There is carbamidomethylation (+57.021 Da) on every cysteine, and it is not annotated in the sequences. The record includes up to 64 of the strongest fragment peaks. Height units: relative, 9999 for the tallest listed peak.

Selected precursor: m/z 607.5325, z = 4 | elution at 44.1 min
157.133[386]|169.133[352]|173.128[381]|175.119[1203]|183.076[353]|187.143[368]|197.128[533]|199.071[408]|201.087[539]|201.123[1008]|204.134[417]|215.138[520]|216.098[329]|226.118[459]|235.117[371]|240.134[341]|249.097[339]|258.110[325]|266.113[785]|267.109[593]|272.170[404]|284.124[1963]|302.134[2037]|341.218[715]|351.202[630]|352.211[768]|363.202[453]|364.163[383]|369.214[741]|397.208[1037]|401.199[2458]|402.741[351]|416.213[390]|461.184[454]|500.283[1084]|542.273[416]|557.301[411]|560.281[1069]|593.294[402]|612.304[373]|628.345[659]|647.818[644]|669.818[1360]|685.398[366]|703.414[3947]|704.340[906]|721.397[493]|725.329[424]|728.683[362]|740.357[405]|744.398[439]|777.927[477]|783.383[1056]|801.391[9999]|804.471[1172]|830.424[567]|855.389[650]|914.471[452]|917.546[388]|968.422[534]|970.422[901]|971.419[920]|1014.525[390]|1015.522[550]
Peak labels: y1 +R at 175.12, y4 +PLD at 500.28, y5 +Q at 628.35, y10++ at 612.30, y11++ +D at 669.82, y18+++ at 728.68, a2 at 216.10
Leading candidate: ENCDKLETVDETDHLQPLDR (probable, 90%)
Modifications: only the fixed ones; Elemental formula: C99H159N29O40S; Calculated mass: 2426.1020 Da; Precursor mass error: -0.4 ppm; Intensity explained: 10%; Backbone bonds with an ion: 6 of 19; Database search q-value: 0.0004; Measured neutral mass: 2426.101 Da

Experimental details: The sample under study is from Mus musculus. Sample details: strain: C57; material: sensorimotor cortex homogenate; treatment: alpha-synuclein preformed fibrils; time: 3 months post-injection; extract: phosphopeptide enrichment (PolyMAC). Digestion: trypsin. The measurements used Orbitrap Fusion Lumos as the mass spectrometer and HCD for fragmentation.